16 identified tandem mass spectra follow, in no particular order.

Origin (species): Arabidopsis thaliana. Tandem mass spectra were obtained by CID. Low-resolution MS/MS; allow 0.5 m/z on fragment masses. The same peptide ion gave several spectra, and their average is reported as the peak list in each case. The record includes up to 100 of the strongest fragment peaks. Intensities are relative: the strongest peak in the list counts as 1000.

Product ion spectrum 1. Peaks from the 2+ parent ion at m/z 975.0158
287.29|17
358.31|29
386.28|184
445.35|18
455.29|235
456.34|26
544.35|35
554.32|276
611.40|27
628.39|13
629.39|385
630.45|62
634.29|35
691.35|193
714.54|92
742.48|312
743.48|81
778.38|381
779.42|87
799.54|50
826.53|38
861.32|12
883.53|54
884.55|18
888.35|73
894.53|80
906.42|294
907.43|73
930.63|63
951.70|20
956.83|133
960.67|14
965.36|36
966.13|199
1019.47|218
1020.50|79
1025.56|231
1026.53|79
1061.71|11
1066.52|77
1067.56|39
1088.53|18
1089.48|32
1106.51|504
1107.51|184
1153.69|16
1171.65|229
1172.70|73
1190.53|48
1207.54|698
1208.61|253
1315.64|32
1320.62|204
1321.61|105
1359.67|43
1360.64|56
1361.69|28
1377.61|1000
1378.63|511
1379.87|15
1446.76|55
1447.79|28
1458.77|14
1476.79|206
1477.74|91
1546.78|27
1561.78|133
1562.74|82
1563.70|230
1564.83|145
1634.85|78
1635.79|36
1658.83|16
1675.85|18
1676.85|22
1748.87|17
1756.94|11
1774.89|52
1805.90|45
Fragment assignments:
| m/z | ion |
|---|---|
| 634.29 | y5 |
| 691.35 | y6 |
| 778.38 | y7 |
| 906.42 | y8 |
| 1019.47 | y9 |
| 1106.51 | y10 |
| 1207.54 | y11 |
| 1320.62 | y12 |
| 1377.61 | y13 |
| 1476.79 | y14 |
| 1563.70 | y15 |
| 1634.85 | y16 |
| 386.28 | b3 |
| 629.39 | b6 |
| 742.48 | b7 |
| 930.63 | b9 |
| 1171.65 | b11 |
| 1315.64 | b13 |
| 1446.76 | b14 |
| 1561.78 | b15 |
| 1675.85 | b16 |
| 1774.89 | b17 |
| 888.35 | y8-H2O |
| 1088.53 | y10-H2O |
| 1089.48 | y10-NH3 |
| 1190.53 | y11-NH3 |
| 1359.67 | y13-H2O |
| 1360.64 | y13-NH3 |
| 1458.77 | y14-H2O |
| 1546.78 | y15-NH3 |
| 455.29 | b4-H2O |
| 554.32 | b5-H2O |
| 611.40 | b6-H2O |
| 1025.56 | b10-H2O |
| 1153.69 | b11-H2O |
| 1658.83 | b16-NH3 |
| 1756.94 | b17-H2O |
| 287.29 | a2 |
| 358.31 | a3 |
| 544.35 | a5 |
| 714.54 | a7 |
| 966.13 | p-H2O++ |
| 456.34 | b4-H2O M+1 |
| 630.45 | b6 M+1 |
| 743.48 | b7 M+1 |
| 779.42 | y7 M+1 |
| 907.43 | y8 M+1 |
| 1020.50 | y9 M+1 |
| 1026.53 | b10-H2O M+1 |
| 1107.51 | y10 M+1 |
| 1172.70 | b11 M+1 |
| 1208.61 | y11 M+1 |
| 1321.61 | y12 M+1 |
| 1361.69 | y13-NH3 M+1 |
| 1378.63 | y13 M+1 |
| 1447.79 | b14 M+1 |
| 1477.74 | y14 M+1 |
| 1562.74 | b15 M+1 |
| 1564.83 | y15 M+1 |
| 1635.79 | y16 M+1 |
| 1676.85 | b16 M+1 |
Assignment: (+144.10)-GLASVGLTSLQSGMDNVR, confident, 99%

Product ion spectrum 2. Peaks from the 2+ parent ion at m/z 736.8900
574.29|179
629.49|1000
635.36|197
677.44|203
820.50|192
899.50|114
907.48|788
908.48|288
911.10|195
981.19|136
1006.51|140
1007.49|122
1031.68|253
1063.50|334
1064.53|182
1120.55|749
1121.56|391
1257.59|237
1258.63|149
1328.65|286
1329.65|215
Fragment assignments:
| m/z | ion |
|---|---|
| 574.29 | y6 |
| 820.50 | y8 |
| 907.48 | y9 |
| 1006.51 | y10 |
| 1063.50 | y11 |
| 1120.55 | y12 |
| 1257.59 | y13 |
| 629.49 | y13++ |
| 899.50 | b8 |
| 635.36 | b6-H2O |
| 908.48 | y9 M+1 |
| 1064.53 | y11 M+1 |
| 1121.56 | y12 M+1 |
| 1258.63 | y13 M+1 |
Assignment: (+144.10)-AHGGVSVFGGVGER, confident, 99%

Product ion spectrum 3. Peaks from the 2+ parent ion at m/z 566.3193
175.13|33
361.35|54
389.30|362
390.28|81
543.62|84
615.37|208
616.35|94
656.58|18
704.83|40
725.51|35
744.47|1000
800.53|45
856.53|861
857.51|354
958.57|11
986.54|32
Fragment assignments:
| m/z | ion |
|---|---|
| 175.13 | y1 |
| 856.53 | y8 |
| 389.30 | b2 |
| 615.37 | b4 |
| 725.51 | y7-H2O |
| 361.35 | a2 |
| 390.28 | b2 M+1 |
| 616.35 | b4 M+1 |
| 857.51 | y8 M+1 |
Assignment: (+144.10)-MLPEAISAR, confident, 99%

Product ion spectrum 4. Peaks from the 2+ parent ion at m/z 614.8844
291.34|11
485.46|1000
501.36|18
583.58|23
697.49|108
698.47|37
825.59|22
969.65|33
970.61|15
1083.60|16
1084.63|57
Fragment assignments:
| m/z | ion |
|---|---|
| 501.36 | y5 |
| 697.49 | y7 |
| 969.65 | y8 |
| 485.46 | y8++ |
| 583.58 | y6-NH3 |
| 698.47 | y7 M+1 |
| 970.61 | y8 M+1 |
Assignment: (+144.10)-DK(+144.10)PVGLGVR, fairly confident, 90%

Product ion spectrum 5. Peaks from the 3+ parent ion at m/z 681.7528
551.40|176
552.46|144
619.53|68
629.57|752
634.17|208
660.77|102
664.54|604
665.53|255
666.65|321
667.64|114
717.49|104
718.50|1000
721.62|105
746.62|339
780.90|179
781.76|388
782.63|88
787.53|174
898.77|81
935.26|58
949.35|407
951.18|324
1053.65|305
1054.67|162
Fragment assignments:
| m/z | ion |
|---|---|
| 1053.65 | y10 |
| 718.50 | b3 |
| 629.57 | b7++ |
| 935.26 | b13++ |
| 1054.67 | y10 M+1 |
Assignment: (+144.10)-WK(+144.10)DK(+144.10)PVALSIVQAR, fairly confident, 90%

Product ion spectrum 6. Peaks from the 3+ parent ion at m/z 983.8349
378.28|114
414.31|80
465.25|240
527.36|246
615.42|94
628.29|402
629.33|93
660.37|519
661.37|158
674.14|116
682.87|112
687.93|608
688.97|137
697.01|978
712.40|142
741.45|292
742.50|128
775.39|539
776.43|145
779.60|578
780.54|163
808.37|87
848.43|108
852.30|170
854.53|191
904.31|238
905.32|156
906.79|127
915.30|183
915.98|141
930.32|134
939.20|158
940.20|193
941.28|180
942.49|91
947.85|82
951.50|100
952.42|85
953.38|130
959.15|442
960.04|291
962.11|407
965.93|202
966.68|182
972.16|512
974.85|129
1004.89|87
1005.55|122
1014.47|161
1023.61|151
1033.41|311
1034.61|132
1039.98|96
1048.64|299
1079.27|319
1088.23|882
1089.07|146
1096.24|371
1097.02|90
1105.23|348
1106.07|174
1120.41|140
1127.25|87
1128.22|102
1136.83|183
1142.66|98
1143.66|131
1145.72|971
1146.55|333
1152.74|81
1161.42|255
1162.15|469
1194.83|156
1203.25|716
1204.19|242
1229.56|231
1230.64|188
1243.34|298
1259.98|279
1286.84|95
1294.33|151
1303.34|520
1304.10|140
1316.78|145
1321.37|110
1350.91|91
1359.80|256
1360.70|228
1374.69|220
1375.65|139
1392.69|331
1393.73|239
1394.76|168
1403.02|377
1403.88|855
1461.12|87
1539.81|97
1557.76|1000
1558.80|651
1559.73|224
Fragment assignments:
| m/z | ion |
|---|---|
| 378.28 | y2 |
| 465.25 | y3 |
| 628.29 | y4 |
| 741.45 | y5 |
| 854.53 | y6 |
| 1142.66 | y9 |
| 1229.56 | y10 |
| 615.42 | y10++ |
| 1316.78 | y11 |
| 1557.76 | y14 |
| 779.60 | y14++ |
| 915.98 | y15++ |
| 959.15 | y16++ |
| 1023.61 | y17++ |
| 1088.23 | y18++ |
| 1145.72 | y19++ |
| 1203.25 | y20++ |
| 1303.34 | y22++ |
| 1359.80 | y23++ |
| 660.37 | b5 |
| 775.39 | b6 |
| 1033.41 | b8 |
| 1120.41 | b9 |
| 1392.69 | b10 |
| 697.01 | b10++ |
| 947.85 | b16++ |
| 1004.89 | b17++ |
| 1048.64 | b18++ |
| 1105.23 | b19++ |
| 1243.34 | b21++ |
| 1286.84 | b22++ |
| 527.36 | b4-H2O |
| 1374.69 | b10-H2O |
| 1096.24 | b19-H2O++ |
| 1152.74 | b20-H2O++ |
| 904.31 | b15++ or b7 |
| 629.33 | y4 M+1 |
| 661.37 | b5 M+1 |
| 742.50 | y5 M+1 |
| 776.43 | b6 M+1 |
| 1034.61 | b8 M+1 |
| 1230.64 | y10 M+1 |
| 1393.73 | b10 M+1 |
| 1558.80 | y14 M+1 |
Assignment: (+144.10)-SLSIDDEESK(+144.10)PGSSSSNSLLYSSK(+144.10), confident, 99%

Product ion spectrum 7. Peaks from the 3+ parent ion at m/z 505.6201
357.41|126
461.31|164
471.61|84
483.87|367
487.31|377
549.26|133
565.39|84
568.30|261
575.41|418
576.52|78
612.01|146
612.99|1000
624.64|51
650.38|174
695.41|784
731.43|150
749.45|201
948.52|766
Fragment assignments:
| m/z | ion |
|---|---|
| 695.41 | y5 |
| 575.41 | b4 |
| 749.45 | b6 |
| 948.52 | b9 |
| 612.99 | b11++ |
| 549.26 | y3-H2O |
| 731.43 | b6-H2O |
| 576.52 | b4 M+1 |
Assignment: (+144.10)-LAFVSSAGAFEK(+144.10), fairly confident, 90%

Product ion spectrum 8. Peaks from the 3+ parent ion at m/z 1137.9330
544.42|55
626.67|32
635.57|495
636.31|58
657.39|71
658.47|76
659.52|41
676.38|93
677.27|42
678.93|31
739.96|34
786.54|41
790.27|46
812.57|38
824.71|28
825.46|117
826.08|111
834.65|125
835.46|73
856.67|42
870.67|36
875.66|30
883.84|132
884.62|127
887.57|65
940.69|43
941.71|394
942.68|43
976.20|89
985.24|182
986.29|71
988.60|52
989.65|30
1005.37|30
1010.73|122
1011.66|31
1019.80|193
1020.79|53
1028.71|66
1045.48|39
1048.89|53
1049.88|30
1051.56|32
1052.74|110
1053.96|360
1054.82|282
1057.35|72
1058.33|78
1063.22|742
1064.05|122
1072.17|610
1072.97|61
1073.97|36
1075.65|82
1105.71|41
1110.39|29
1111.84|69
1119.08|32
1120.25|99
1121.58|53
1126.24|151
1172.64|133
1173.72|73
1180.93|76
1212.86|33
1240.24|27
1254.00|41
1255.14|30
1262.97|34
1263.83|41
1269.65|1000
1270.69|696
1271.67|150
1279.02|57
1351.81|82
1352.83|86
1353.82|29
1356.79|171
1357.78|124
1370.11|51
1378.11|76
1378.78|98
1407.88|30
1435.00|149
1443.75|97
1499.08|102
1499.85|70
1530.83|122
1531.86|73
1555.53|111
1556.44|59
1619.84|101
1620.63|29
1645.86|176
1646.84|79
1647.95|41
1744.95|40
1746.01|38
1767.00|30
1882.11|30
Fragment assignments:
| m/z | ion |
|---|---|
| 544.42 | y4 |
| 657.39 | y5 |
| 786.54 | y6 |
| 887.57 | y7 |
| 988.60 | y8 |
| 1075.65 | y9 |
| 1172.64 | y10 |
| 1269.65 | y11 |
| 635.57 | y11++ |
| 1356.79 | y12 |
| 678.93 | y12++ |
| 1443.75 | y13 |
| 1530.83 | y14 |
| 1645.86 | y15 |
| 1744.95 | y16 |
| 658.47 | b3 |
| 856.67 | b5 |
| 1052.74 | b7 |
| 1351.81 | b10 |
| 676.38 | b10++ |
| 834.65 | b14++ |
| 1767.00 | b15 |
| 883.84 | b15++ |
| 1882.11 | b16 |
| 941.71 | b16++ |
| 985.24 | b17++ |
| 1028.71 | b18++ |
| 1072.17 | b19++ |
| 1212.86 | b22++ |
| 1435.00 | b26++ |
| 1499.08 | b27++ |
| 1555.53 | b28++ |
| 1619.84 | b29++ |
| 976.20 | b17-H2O++ |
| 1019.80 | b18-H2O++ |
| 1063.22 | b19-H2O++ |
| 659.52 | b3 M+1 |
| 989.65 | y8 M+1 |
| 1173.72 | y10 M+1 |
| 1270.69 | y11 M+1 |
| 1352.83 | b10 M+1 |
| 1357.78 | y12 M+1 |
| 1531.86 | y14 M+1 |
| 1646.84 | y15 M+1 |
| 1746.01 | y16 M+1 |
Assignment: (+144.10)-QLK(+144.10)PTPVSPDGSTAVDSSSPPSTTELQIQR, confident, 99%

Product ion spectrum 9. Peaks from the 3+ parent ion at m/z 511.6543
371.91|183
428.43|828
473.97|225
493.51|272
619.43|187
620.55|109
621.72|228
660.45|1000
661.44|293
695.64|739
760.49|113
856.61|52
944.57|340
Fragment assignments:
| m/z | ion |
|---|---|
| 660.45 | y5 |
| 760.49 | b5 |
| 944.57 | b7 |
| 621.72 | b10++ |
| 371.91 | b5-H2O++ |
| 856.61 | b6-NH3 |
| 428.43 | b6-H2O++ |
| 661.44 | y5 M+1 |
Assignment: (+144.10)-AK(+144.10)ANSLAQLGK(+144.10), fairly confident, 90%

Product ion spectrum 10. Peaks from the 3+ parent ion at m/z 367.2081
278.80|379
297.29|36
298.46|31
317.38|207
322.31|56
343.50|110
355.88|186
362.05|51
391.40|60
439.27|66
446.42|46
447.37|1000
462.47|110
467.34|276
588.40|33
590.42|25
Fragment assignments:
| m/z | ion |
|---|---|
| 447.37 | y3 |
| 317.38 | y5++ |
| 467.34 | b3 |
| 355.88 | b6++ |
| 439.27 | a3 |
Assignment: (+144.10)-NAHAN(+0.98)GVK(+144.10), fairly confident, 85%; alternatively something else, doubtful, 15%

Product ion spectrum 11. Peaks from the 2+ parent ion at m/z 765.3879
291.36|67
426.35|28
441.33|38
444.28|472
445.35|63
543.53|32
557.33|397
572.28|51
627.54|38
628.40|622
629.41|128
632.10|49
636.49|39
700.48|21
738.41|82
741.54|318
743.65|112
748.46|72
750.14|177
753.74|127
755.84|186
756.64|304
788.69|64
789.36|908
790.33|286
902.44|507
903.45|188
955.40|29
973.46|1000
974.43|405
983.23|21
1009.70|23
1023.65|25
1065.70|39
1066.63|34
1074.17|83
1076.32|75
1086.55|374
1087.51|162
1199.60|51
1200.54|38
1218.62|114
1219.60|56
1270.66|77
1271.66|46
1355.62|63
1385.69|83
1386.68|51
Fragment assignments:
| m/z | ion |
|---|---|
| 441.33 | y3 |
| 572.28 | y4 |
| 789.36 | y6 |
| 902.44 | y7 |
| 973.46 | y8 |
| 1086.55 | y9 |
| 1199.60 | y10 |
| 1270.66 | y11 |
| 444.28 | b3 |
| 557.33 | b4 |
| 628.40 | b5 |
| 741.54 | b6 |
| 1218.62 | b10 |
| 1355.62 | b11 |
| 955.40 | y8-H2O |
| 426.35 | b3-H2O |
| 756.64 | p-H2O++ |
| 445.35 | b3 M+1 |
| 629.41 | b5 M+1 |
| 790.33 | y6 M+1 |
| 903.45 | y7 M+1 |
| 974.43 | y8 M+1 |
| 1087.51 | y9 M+1 |
| 1219.60 | b10 M+1 |
| 1271.66 | y11 M+1 |
Assignment: (+144.10)-DALIALGC(+57.02)MEHR, confident, 99%

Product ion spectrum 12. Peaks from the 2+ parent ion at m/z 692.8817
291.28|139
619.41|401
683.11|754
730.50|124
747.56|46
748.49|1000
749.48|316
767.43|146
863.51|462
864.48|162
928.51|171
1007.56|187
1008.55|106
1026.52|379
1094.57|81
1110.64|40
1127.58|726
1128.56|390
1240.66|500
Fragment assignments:
| m/z | ion |
|---|---|
| 291.28 | y1 |
| 619.41 | y4 |
| 748.49 | y5 |
| 863.51 | y6 |
| 1026.52 | y7 |
| 1127.58 | y8 |
| 1007.56 | b7 |
| 1094.57 | b8 |
| 730.50 | y5-H2O |
| 1110.64 | y8-NH3 |
| 749.48 | y5 M+1 |
| 864.48 | y6 M+1 |
| 1128.56 | y8 M+1 |
Assignment: (+144.10)-LTYDEIQSK(+144.10), confident, 99%

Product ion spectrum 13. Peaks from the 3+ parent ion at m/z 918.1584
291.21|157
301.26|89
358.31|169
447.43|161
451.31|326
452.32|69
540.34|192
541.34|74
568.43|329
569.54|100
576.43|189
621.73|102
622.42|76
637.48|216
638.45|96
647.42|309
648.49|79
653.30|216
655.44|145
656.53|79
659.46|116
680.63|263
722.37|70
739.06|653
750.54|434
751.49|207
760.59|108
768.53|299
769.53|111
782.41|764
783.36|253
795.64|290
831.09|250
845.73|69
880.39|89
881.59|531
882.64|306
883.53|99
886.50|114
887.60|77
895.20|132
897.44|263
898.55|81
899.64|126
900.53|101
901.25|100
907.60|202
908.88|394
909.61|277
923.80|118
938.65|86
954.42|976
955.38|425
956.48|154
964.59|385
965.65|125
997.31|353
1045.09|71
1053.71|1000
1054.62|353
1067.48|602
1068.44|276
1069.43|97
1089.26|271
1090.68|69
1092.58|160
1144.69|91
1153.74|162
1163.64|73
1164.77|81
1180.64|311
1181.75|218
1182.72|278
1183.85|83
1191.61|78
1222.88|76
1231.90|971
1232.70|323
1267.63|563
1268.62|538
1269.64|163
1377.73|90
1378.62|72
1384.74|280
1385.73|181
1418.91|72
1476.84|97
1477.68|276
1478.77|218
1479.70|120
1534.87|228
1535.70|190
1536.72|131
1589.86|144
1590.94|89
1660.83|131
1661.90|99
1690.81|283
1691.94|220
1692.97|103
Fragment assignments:
| m/z | ion |
|---|---|
| 291.21 | y1 |
| 447.43 | y3 |
| 576.43 | y4 |
| 647.42 | y5 |
| 760.59 | y6 |
| 907.60 | y7 |
| 964.59 | y8 |
| 1092.58 | y9 |
| 1163.64 | y10 |
| 659.46 | b5 |
| 1090.68 | b10 |
| 1191.61 | b11 |
| 1377.73 | b13 |
| 1476.84 | b14 |
| 739.06 | b14++ |
| 1589.86 | b15 |
| 795.64 | b15++ |
| 1660.83 | b16 |
| 831.09 | b16++ |
| 895.20 | b17++ |
| 923.80 | b18++ |
| 997.31 | b19++ |
| 1053.71 | b20++ |
| 1089.26 | b21++ |
| 1153.74 | b22++ |
| 1231.90 | b24++ |
| 1144.69 | b22-H2O++ |
| 1222.88 | b24-H2O++ |
| 648.49 | y5 M+1 |
| 965.65 | y8 M+1 |
| 1378.62 | b13 M+1 |
| 1590.94 | b15 M+1 |
| 1661.90 | b16 M+1 |
Assignment: (+144.10)-TNDLAGDGTTTSVVLAQGFIAEGVK(+144.10), fairly confident, 90%

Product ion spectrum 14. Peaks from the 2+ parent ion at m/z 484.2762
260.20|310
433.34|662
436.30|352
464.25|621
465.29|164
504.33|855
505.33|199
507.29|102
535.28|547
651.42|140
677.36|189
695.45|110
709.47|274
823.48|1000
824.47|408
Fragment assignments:
| m/z | ion |
|---|---|
| 433.34 | y3 |
| 504.33 | y4 |
| 651.42 | y5 |
| 260.20 | b1 |
| 464.25 | b3 |
| 535.28 | b4 |
| 677.36 | b6 |
| 436.30 | a3 |
| 507.29 | a4 |
| 465.29 | b3 M+1 |
| 505.33 | y4 M+1 |
Assignment: (+144.10)-DGFAAAK(+144.10), confident, 99%

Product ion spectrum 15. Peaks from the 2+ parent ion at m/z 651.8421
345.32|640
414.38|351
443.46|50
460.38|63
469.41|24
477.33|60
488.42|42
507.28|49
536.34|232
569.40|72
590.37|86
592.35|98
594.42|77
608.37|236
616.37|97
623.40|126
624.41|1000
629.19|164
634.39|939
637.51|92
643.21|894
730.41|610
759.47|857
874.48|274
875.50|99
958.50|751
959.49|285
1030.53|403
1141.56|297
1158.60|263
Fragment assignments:
| m/z | ion |
|---|---|
| 345.32 | y3 |
| 460.38 | y4 |
| 759.47 | y7 |
| 874.48 | y8 |
| 1030.53 | y10 |
| 730.41 | b6 |
| 958.50 | b8 |
| 643.21 | p-H2O++ |
| 875.50 | y8 M+1 |
| 959.49 | b8 M+1 |
Assignment: (+144.10)-QGVDADIN(+0.98)GLR, confident, 99%

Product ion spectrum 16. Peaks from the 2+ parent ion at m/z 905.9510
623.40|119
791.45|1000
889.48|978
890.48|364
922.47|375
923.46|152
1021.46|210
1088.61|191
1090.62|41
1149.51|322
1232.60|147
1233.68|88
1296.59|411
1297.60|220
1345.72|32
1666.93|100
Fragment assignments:
| m/z | ion |
|---|---|
| 889.48 | y9 |
| 1149.51 | y11 |
| 1296.59 | y12 |
| 791.45 | b5 |
| 922.47 | b6 |
| 890.48 | y9 M+1 |
| 923.46 | b6 M+1 |
| 1297.60 | y12 M+1 |
Assignment: (+144.10)-EQIFEMPTGGAAIM(+15.99)R, fairly confident, 90%